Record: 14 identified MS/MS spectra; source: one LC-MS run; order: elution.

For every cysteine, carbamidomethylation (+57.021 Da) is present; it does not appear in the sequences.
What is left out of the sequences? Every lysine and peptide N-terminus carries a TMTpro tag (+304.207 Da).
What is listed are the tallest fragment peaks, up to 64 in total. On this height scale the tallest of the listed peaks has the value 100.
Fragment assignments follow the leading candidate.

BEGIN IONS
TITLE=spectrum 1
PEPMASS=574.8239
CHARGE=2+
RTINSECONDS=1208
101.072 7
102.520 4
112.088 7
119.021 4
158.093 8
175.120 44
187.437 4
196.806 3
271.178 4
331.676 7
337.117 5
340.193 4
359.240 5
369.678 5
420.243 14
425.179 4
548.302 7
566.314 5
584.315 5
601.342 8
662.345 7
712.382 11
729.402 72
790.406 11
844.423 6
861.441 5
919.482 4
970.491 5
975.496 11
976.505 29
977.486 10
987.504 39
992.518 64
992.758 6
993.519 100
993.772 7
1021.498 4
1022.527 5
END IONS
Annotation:
175.12 y1
359.24 y3
601.34 y5
729.40 y6
420.24 b1
548.30 b2
662.35 b3
790.41 b4
861.44 b5
158.09 y1-NH3
271.18 y2-NH3
584.32 y5-NH3
712.38 y6-NH3
844.42 b5-NH3
566.31 p-NH3++
101.07 imm Q
112.09 imm R-NH3
ID: DQNQALR (prob. 99%)
Intensity explained: 41% | Bond coverage: 6 of 6

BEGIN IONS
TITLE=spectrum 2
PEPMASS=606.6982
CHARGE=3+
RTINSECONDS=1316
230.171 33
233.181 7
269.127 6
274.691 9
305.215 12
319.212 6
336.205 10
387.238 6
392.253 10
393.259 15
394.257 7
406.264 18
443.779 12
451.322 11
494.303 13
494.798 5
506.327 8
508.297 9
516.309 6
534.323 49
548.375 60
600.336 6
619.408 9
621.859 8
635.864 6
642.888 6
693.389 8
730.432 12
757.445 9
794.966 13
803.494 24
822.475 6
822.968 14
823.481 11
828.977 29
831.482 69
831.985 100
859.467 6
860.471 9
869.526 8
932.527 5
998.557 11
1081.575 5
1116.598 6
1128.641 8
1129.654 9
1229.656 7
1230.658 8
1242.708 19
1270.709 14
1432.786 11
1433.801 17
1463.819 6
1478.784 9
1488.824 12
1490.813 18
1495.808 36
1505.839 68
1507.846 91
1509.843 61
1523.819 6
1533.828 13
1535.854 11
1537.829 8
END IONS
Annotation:
451.32 y1
548.38 y2
274.69 y2++
619.41 y3
803.49 y5
932.53 y6
642.89 y9++
406.26 b1
534.32 b2
730.43 b4
443.78 b5++
508.30 b6++
600.34 b8++
1270.71 b9
635.86 b9++
516.31 b2-H2O
869.53 b5-NH3
998.56 b6-NH3
506.33 a2
1242.71 a9
305.22 cleaved tag
ID: TQPVREPSAPK (prob. 99%)
Intensity explained: 28% | Bond coverage: 8 of 10

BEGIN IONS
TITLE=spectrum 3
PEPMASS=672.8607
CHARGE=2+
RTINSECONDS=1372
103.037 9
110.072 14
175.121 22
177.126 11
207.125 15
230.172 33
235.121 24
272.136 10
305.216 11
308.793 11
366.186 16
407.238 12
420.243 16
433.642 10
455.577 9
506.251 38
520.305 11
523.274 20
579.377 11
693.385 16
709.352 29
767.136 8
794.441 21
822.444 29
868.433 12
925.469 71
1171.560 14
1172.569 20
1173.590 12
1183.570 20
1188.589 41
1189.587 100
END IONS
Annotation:
175.12 y1
523.27 y4
693.39 y6
794.44 y7
925.47 y8
420.24 b1
709.35 b4
822.44 b5
272.14 y2-NH3
506.25 y4-NH3
207.13 internal-PH-CO
235.12 internal-PH
110.07 imm H
305.22 cleaved tag
ID: DMTGLPHNR (prob. 99%)
Intensity explained: 48% | Bond coverage: 6 of 8

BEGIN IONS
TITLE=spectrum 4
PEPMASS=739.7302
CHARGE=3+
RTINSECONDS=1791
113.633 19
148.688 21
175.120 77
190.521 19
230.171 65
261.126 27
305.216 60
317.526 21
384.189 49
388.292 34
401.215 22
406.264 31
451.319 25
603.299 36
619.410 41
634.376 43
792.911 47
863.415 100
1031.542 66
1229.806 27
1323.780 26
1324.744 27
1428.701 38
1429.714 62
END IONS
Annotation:
175.12 y1
401.22 y3
603.30 y5
863.42 y7
406.26 b1
634.38 b3
384.19 y3-NH3
305.22 cleaved tag
ID: TIDAGCKPYMAPER (prob. 90%)
Intensity explained: 43% | Bond coverage: 6 of 13

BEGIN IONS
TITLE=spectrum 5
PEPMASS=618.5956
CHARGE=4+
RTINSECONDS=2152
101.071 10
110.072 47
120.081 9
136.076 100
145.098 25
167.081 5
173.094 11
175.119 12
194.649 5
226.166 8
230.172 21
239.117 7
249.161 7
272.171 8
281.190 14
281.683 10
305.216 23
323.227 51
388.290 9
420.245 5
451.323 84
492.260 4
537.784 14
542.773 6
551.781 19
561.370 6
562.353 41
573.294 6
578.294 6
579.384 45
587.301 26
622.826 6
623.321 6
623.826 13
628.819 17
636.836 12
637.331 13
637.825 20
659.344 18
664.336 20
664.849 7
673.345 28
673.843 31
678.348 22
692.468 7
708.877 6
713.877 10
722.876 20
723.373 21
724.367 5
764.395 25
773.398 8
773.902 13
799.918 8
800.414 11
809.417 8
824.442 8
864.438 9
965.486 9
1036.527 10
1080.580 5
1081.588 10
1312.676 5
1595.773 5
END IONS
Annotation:
451.32 y1
226.17 y1++
579.38 y2
692.47 y3
824.44 b5
1036.53 b7
637.83 b9++
673.35 b10++
722.88 b11++
773.40 b12++
561.37 y2-H2O
562.35 y2-NH3
281.68 y2-NH3++
628.82 b9-H2O++
664.34 b10-H2O++
713.88 b11-H2O++
764.40 b12-H2O++
799.92 b13-H2O++
145.10 internal-TA-CO
173.09 internal-TA
239.12 internal-TH
101.07 imm Q
110.07 imm H
136.08 imm Y
305.22 cleaved tag
673.84 b10++ iso1
723.37 b11++ iso1
773.90 b12++ iso1
800.41 b13-H2O++ iso1
ID: TAPSYPDTHAVTAYLQK (prob. 99%)
Intensity explained: 63% | Bond coverage: 9 of 16

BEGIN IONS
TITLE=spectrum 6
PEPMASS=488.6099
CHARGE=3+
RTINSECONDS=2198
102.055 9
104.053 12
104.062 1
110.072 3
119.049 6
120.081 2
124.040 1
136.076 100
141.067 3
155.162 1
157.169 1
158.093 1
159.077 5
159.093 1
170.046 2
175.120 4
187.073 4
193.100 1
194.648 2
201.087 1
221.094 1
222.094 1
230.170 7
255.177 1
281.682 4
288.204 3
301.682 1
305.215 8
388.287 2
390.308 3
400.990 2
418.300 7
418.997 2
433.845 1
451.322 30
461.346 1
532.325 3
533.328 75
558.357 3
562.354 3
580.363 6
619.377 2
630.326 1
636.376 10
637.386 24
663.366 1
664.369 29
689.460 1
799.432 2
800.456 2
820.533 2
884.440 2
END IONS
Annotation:
451.32 y1
580.36 y2
637.39 y3
800.46 y4
418.30 b1
533.33 b2
664.37 b3
562.35 y2-H2O
281.68 y2-H2O++
619.38 y3-H2O
390.31 a1
636.38 a3
159.08 internal-GE-CO
187.07 internal-GE
193.10 internal-YG-CO
221.09 internal-YG
102.06 imm E
104.05 imm M
136.08 imm Y
305.22 cleaved tag
ID: LDMYGEK (prob. 99%)
Intensity explained: 83% | Bond coverage: 6 of 6

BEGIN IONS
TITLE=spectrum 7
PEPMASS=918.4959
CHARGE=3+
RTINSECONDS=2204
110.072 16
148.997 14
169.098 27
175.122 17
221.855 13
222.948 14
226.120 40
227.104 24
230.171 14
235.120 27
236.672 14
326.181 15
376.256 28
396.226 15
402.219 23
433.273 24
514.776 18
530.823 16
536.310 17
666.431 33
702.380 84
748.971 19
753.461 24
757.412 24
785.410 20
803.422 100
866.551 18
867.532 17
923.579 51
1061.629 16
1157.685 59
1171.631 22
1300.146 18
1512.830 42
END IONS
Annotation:
175.12 y1
666.43 y6
753.46 y7
866.55 y8
923.58 y9
530.82 y10++
1157.69 y11
1512.83 y14
376.26 b1
433.27 b2
702.38 b5
803.42 b6
326.18 y3-NH3
785.41 b6-H2O
169.10 internal-PA
226.12 internal-PAG
227.10 internal-PE
235.12 internal-PH
110.07 imm H
ID: AGPGDTPAGAAAPEEPHGLSPLLPAR (prob. 90%)
Intensity explained: 72% | Bond coverage: 12 of 25

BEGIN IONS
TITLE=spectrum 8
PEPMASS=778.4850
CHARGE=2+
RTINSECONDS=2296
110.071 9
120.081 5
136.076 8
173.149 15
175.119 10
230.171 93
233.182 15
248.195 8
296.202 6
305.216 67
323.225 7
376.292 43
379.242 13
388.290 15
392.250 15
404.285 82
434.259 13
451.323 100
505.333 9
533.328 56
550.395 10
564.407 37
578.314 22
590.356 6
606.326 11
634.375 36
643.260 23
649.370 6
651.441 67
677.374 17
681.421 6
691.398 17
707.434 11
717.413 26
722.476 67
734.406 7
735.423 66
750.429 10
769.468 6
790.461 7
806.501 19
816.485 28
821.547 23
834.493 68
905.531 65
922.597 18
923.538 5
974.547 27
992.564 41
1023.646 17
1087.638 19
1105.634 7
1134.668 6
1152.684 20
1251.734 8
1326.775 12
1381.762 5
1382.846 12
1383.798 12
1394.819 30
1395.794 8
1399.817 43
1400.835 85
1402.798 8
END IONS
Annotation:
451.32 y1
564.41 y2
651.44 y3
722.48 y4
821.55 y5
922.60 y6
1023.65 y7
1152.68 y8
404.29 b1
533.33 b2
634.38 b3
735.42 b4
834.49 b5
905.53 b6
992.56 b7
1134.67 y8-H2O
717.41 b4-H2O
816.49 b5-H2O
974.55 b7-H2O
1087.64 b8-H2O
376.29 a1
505.33 a2
707.43 a4
806.50 a5
305.22 cleaved tag
ID: VETTVASLK (prob. 99%)
Intensity explained: 62% | Bond coverage: 8 of 8

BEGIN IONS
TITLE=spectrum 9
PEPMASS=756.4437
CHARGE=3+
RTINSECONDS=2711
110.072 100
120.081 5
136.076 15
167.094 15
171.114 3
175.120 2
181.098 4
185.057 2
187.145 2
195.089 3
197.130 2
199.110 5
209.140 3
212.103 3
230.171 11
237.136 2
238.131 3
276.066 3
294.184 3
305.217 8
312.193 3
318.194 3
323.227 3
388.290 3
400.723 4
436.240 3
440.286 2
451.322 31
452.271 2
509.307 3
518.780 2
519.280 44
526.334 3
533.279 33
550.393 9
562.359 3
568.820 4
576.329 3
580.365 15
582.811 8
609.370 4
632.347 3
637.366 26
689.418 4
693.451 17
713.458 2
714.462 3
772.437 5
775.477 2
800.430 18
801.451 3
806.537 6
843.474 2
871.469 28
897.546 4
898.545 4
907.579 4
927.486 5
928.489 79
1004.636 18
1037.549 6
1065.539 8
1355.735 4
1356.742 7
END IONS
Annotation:
451.32 y1
580.37 y2
693.45 y3
806.54 y4
907.58 y5
1004.64 y6
509.31 b2
637.37 b3
800.43 b4
871.47 b5
928.49 b6
533.28 b7++
582.81 b8++
632.35 b9++
562.36 y2-H2O
609.37 a3
772.44 a4
843.47 a5
167.09 internal-GH-CO
171.11 internal-PT-CO
181.10 internal-PT-H2O
195.09 internal-GH
197.13 internal-VP
199.11 internal-PT
209.14 internal-HV-CO
237.14 internal-HV
294.18 internal-PTI-H2O
312.19 internal-PTI
110.07 imm H
120.08 imm F
136.08 imm Y
305.22 cleaved tag
ID: FGQYAGHVVPTILEK (prob. 99%)
Intensity explained: 74% | Bond coverage: 13 of 14

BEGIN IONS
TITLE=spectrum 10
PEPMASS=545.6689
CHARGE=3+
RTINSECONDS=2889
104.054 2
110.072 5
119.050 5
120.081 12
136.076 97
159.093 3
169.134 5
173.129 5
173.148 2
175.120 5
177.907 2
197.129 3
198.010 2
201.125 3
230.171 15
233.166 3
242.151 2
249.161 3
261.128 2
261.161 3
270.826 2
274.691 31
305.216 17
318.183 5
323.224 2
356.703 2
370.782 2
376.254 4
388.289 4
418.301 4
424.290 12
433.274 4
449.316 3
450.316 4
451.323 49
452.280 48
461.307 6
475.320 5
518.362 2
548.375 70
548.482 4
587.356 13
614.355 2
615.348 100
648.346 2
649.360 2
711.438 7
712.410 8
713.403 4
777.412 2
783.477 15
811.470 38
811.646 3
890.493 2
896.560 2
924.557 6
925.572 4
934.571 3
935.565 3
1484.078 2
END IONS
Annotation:
451.32 y1
548.38 y2
274.69 y2++
711.44 y3
452.28 b1
615.35 b2
811.47 b4
924.56 b5
424.29 a1
587.36 a2
783.48 a4
896.56 a5
169.13 internal-PV-CO
197.13 internal-PV
120.08 imm F
136.08 imm Y
305.22 cleaved tag
ID: FYPVLYPK (prob. 99%)
Intensity explained: 77% | Bond coverage: 6 of 7

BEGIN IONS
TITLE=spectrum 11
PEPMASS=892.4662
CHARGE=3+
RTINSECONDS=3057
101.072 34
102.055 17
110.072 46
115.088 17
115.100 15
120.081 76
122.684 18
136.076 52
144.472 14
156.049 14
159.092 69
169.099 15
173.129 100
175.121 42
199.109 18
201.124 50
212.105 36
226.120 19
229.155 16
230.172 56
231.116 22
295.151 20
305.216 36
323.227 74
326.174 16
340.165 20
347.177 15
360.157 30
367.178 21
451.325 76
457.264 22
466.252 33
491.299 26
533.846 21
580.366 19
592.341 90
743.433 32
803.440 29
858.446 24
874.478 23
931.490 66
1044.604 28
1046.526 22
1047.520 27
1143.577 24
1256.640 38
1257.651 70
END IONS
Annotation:
451.33 y1
580.37 y2
743.43 y3
858.45 y4
1143.58 y7
491.30 b1
592.34 b2
803.44 b4
931.49 b5
340.17 internal-PNQ
101.07 imm Q
102.06 imm E
136.08 imm Y
159.09 imm W
305.22 cleaved tag
ID: WTPNQLMNGSVGDLDYEK (prob. 99%)
Intensity explained: 37% | Bond coverage: 9 of 17

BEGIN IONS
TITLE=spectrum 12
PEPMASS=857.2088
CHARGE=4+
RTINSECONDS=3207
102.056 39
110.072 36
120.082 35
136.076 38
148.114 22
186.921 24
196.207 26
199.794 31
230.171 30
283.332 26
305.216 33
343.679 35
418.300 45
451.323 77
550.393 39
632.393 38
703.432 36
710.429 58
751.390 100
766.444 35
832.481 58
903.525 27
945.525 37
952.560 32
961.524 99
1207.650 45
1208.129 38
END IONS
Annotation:
451.32 y1
550.39 y2
710.43 y3
952.56 y5
418.30 b1
632.39 b3
703.43 b4
832.48 b5
961.52 b6
102.06 imm E
136.08 imm Y
305.22 cleaved tag
ID: LVDAEELNYWTCKGEGEICVK (prob. 90%)
Intensity explained: 52% | Bond coverage: 9 of 20

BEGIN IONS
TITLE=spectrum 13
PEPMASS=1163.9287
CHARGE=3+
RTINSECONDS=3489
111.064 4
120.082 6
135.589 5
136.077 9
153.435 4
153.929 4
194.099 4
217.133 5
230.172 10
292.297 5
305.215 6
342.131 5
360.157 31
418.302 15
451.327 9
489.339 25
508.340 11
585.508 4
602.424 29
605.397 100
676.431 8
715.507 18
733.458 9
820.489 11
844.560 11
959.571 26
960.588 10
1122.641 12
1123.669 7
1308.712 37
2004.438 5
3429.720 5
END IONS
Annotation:
451.33 y1
508.34 y2
605.40 y3
676.43 y4
733.46 y5
820.49 y6
418.30 b1
489.34 b2
602.42 b3
715.51 b4
844.56 b5
959.57 b6
1122.64 b7
1308.71 b9
360.16 internal-DPF
120.08 imm F
136.08 imm Y
305.22 cleaved tag
ID: LAILEDYADPFDVQETGEGSGGTSGAPGK (prob. 99%)
Intensity explained: 82% | Bond coverage: 14 of 28

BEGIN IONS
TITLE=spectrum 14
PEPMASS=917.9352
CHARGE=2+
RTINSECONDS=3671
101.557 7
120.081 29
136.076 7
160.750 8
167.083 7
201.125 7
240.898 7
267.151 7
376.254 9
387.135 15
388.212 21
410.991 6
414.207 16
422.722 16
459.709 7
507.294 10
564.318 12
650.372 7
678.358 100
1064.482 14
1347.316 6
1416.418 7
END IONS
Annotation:
376.25 b1
507.29 b2
564.32 b3
678.36 b4
1064.48 b7
387.14 internal-PCE
120.08 imm F
ID: AMGNPCEFFVDIM (prob. 90%)
Intensity explained: 58% | Bond coverage: 5 of 12

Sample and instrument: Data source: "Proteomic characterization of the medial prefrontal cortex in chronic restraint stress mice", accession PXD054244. Sample origin: Mus musculus. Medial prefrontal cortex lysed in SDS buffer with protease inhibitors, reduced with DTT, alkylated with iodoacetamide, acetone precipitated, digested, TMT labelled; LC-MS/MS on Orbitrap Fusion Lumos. The sample: material: medial prefrontal cortex. Proteins were proteolysed with trypsin. Data acquired on Orbitrap Fusion Lumos.